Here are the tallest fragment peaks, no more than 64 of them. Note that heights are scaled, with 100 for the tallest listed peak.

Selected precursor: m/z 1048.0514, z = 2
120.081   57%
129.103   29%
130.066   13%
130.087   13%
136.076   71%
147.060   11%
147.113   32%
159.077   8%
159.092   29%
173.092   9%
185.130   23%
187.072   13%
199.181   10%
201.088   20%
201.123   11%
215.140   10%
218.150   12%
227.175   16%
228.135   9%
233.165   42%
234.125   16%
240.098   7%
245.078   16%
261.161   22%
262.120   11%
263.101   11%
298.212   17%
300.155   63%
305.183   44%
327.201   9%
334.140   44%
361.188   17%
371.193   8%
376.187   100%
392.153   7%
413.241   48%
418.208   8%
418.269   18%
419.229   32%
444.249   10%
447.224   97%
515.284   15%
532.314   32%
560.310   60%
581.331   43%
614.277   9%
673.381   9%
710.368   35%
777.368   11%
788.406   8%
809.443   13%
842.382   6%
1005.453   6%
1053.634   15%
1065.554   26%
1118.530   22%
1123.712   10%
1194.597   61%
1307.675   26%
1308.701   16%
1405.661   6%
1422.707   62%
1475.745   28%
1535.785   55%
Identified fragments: 147.113: y1 +K; 218.150: y2 +A; 305.183: y3 +S; 418.269: y4 +L; 581.331: y5 +Y; 710.368: y6 +E; 809.443: y7 +V; 1065.554: y9 +QQ; 1194.597: y10 +E; 1307.675: y11 +I; 1422.707: y12 +D; 1535.785: y13 +I; 261.161: b2 +LF; 376.187: b3 +D; 447.224: b4 +A; 560.310: b5 +L; 673.381: b6 +I; 788.406: b7 +D; 129.103: y1-H2O; 130.087: y1-NH3; 201.123: y2-NH3; 1405.661: y12-NH3; 233.165: a2; 419.229: a4; 532.314: a5; 159.077: int SA; 185.130: int AL; 187.072: int DA; 199.181: int LI-CO; 227.175: int LI; 228.135: int QV; 263.101: int FD; 298.212: int ALI; 300.155: int DAL; 334.140: int FDA; 371.193: int IEQ; 413.241: int DALI; 120.081: Imm-F; 136.076: Imm-Y
Possible sequences:
  LFDALIDIEQQVEYLSAK, probability 99%
Mods: none | Theoretical neutral mass: 2094.0885 Da | Precursor mass error: -0.1 ppm | Matched intensity: 79% | Cleavages seen: 15 of 17 | From protein: DNA methyltransferase A (dnmA, O31504) | Species: Bacillus subtilis

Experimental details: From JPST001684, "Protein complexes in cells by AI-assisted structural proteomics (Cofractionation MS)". Derived from Bacillus subtilis subsp. subtilis str. 168. Sample details: strain: 168. Proteins were cut into peptides with trypsin. The data come from Q Exactive.